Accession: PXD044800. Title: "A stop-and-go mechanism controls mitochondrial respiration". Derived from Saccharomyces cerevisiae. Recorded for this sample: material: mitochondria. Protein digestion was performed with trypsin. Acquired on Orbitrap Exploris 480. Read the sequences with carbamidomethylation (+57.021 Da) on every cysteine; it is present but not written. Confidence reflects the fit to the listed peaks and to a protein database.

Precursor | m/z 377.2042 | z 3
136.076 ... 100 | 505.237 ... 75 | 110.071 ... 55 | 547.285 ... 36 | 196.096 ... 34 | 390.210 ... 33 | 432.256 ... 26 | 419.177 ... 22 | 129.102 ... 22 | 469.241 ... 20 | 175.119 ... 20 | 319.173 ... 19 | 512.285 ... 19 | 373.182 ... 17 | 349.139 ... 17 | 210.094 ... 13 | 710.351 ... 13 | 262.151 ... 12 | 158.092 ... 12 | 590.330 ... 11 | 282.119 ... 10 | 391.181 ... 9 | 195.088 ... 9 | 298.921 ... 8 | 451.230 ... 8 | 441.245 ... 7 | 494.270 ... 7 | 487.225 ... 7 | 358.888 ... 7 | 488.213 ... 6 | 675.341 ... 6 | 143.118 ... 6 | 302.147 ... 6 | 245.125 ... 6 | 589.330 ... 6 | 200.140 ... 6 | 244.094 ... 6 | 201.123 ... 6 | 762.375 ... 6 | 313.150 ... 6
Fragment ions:
m/z 158.092: y1-NH3
m/z 175.119: y1
m/z 200.140: b2
m/z 245.125: y2-NH3
m/z 262.151: y2
m/z 313.150: int(APSG)
m/z 373.182: y3-NH3
m/z 390.210: y3
m/z 469.241: b10-H2O²⁺
m/z 487.225: y4-H2O
m/z 488.213: y4-NH3
m/z 494.270: b6-H2O
m/z 505.237: y4
m/z 512.285: b6
m/z 675.341: y6
m/z 762.375: y7
Best candidate: AKAPSGLDQSR (confident)
Mods: none
Mass error: +1.8 ppm
Cleavages seen: 8 of 10
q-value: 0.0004
From protein: Fatty acid synthase subunit beta (FAS1, P07149)
Residues: 396-406
Organism: Saccharomyces cerevisiae
Residues the ladder does not order: A1-K2, A3-P4